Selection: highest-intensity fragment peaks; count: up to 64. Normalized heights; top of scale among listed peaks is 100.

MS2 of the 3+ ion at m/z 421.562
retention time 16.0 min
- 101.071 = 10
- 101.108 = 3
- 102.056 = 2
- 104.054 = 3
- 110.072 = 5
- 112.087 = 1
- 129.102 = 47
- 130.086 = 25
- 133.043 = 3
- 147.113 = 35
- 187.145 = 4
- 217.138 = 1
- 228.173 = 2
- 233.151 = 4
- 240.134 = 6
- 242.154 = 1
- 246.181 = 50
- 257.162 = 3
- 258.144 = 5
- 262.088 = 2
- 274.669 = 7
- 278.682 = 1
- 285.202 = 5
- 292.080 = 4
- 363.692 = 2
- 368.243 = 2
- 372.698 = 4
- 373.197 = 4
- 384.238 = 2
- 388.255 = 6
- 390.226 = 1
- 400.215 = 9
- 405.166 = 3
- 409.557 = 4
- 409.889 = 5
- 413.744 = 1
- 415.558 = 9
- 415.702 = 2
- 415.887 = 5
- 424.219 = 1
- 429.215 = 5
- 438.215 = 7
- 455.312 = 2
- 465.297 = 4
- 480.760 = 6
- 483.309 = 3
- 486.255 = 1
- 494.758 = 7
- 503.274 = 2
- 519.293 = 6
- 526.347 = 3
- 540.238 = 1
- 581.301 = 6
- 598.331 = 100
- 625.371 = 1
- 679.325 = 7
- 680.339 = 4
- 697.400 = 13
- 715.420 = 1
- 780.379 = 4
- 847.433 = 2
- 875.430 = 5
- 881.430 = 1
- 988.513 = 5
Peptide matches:
1. RKPTTC(+57.02)MLQK (99%)
Modified residues: carbamidomethylation on C6
Chemical formula: C52H95N17O15S2
Calculated mass: 1261.6635 Da
Organism: Homo sapiens
Marked peaks:
147.11: y_1
388.26: y_3
519.29: y_4
679.33: y_5
780.38: y_6
881.43: y_7
285.20: b_2
483.31: b_4
242.15: b_4²⁺
372.70: b_6²⁺
875.43: b_7
438.22: b_7²⁺
988.51: b_8
494.76: b_8²⁺
129.10: y_1-H2O
130.09: y_1-NH3
257.16: y_2-H2O
258.14: y_2-NH3
465.30: b_4-H2O
233.15: b_4-H2O²⁺
363.69: b_6-H2O²⁺
429.22: b_7-H2O²⁺
455.31: a_4
847.43: a_7
415.56: p-H2O³⁺
415.89: p-NH3³⁺
405.17: internal C(+57.02)ML
101.07: imm Q
101.11: imm K
104.05: imm M
112.09: imm R-NH3
133.04: imm C(cam)

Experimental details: Source species: Homo sapiens. Conditions of this sample: strain: U2OS; treatment: hydroxyurea; time: 2 h; extract: His10-SUMO-2 conjugate purification (denaturing). The proteins underwent trypsin digestion. Fragmentation | HCD.